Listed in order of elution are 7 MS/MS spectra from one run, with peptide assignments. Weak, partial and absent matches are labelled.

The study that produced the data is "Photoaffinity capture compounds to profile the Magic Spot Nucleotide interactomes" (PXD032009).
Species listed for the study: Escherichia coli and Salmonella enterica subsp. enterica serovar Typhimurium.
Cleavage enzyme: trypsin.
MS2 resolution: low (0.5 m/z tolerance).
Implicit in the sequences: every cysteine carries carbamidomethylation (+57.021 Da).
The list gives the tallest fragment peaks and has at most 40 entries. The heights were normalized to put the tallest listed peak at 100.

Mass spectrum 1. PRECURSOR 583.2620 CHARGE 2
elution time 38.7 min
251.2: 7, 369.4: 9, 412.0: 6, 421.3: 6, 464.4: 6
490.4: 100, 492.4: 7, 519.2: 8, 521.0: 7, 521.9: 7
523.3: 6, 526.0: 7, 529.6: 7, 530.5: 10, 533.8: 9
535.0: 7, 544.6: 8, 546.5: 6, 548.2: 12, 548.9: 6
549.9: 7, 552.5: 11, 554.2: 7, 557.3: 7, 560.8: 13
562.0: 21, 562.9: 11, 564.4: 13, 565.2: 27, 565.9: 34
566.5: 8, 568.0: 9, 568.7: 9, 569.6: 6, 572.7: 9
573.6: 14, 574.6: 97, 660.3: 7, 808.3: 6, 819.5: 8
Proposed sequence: CEGKQTDLTN
Confidence in the match: very weak, 35%
Runners-up: something unlisted, moderate, 65%
Ion assignments:
574.6	parent-H2O^2+

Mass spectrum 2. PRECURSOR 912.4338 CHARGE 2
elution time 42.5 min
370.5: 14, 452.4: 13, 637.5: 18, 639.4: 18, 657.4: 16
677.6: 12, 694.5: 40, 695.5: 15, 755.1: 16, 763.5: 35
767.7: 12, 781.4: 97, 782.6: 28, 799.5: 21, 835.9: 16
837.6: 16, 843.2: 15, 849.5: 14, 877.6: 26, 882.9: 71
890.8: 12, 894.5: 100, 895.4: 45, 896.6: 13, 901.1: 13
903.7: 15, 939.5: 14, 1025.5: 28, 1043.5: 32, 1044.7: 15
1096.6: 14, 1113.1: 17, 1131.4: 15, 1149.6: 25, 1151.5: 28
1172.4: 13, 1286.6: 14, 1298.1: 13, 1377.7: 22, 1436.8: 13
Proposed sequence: ELFKDFNSDVQYYR
Confidence in the match: very weak, 30%
Runners-up: something unlisted, moderate, 70%
Ion assignments:
843.2	y6
894.5	b7
1096.6	b9
763.5	b6-NH3
903.7	parent-H2O^2+
895.4	b7 13C

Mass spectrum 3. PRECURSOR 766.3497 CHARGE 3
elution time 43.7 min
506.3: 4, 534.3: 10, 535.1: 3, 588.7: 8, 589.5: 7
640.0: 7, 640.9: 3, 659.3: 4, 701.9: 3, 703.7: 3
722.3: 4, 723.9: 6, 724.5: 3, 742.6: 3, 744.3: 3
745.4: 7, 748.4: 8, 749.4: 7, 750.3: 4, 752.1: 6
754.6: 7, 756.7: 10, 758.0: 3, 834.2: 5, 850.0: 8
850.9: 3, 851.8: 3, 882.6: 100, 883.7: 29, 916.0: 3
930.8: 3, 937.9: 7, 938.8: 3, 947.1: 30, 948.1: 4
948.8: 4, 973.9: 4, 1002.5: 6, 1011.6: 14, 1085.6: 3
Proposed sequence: AGFEEPM[+15.9949]LQNFGSSHDIM[+15.9949]VR
Confidence in the match: strong, 90%
Backbone bonds with an ion: 5 of 19
Ion assignments:
640.0	y11^2+
588.7	y15^3+
947.1	y16^2+
1011.6	y17^2+
756.7	b14^2+
534.3	y4 or b5
882.6	y15^2+ or b16^2+

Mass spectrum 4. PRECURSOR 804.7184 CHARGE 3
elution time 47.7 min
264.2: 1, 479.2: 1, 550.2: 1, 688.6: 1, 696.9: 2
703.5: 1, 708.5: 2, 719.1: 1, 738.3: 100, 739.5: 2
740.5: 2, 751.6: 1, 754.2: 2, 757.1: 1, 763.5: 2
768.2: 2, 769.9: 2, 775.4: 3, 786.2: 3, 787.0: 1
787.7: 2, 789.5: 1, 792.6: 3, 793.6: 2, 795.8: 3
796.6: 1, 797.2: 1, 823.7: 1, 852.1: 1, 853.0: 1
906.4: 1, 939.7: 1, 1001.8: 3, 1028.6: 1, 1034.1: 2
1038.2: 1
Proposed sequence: unknown

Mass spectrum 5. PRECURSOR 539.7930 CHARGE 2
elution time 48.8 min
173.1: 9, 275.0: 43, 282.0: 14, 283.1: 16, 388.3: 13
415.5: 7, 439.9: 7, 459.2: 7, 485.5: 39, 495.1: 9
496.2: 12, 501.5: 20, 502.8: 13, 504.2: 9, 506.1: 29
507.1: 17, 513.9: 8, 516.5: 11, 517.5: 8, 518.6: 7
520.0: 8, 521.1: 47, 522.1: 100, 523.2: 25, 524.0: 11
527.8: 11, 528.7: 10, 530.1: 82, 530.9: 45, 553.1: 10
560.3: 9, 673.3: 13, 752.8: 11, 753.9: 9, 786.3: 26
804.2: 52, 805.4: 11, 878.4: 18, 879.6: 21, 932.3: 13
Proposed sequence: SLDDFLIKQ
Confidence in the match: strong, 90%
Backbone bonds with an ion: 6 of 8
Ion assignments:
275.0	y2
388.3	y3
501.5	y4
878.4	y7
439.9	y7^2+
496.2	y8^2+
804.2	b7
932.3	b8
673.3	b6-H2O
786.3	b7-H2O
173.1	a2

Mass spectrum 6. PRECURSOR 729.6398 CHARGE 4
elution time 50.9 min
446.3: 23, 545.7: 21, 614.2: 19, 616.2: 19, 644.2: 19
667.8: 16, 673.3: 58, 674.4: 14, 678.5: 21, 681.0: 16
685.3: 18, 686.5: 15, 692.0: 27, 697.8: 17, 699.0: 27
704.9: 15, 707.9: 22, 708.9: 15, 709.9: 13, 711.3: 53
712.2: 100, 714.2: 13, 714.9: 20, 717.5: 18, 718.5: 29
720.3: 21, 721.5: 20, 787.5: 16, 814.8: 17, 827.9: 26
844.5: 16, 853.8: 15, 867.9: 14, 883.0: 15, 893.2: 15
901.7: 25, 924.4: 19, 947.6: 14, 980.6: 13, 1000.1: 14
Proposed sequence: ATTITSGGTPVQIDNTAGSATANLGAVSLVK
Confidence in the match: strong, 90%
Backbone bonds with an ion: 4 of 30
Ion assignments:
446.3	y4
673.3	y7
787.5	y17^2+
901.7	y19^2+
616.2	y6 or y13^2+
674.4	y7 13C

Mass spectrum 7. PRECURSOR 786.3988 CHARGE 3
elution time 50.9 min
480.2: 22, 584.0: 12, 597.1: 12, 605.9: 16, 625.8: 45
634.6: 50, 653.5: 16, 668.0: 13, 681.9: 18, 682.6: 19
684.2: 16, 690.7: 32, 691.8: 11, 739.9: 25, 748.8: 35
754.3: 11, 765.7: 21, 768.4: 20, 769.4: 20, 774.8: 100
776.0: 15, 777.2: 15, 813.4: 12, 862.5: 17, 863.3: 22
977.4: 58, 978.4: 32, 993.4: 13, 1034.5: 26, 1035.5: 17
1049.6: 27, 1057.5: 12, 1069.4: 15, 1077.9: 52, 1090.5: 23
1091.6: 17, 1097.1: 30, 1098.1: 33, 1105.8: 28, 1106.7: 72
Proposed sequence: unidentified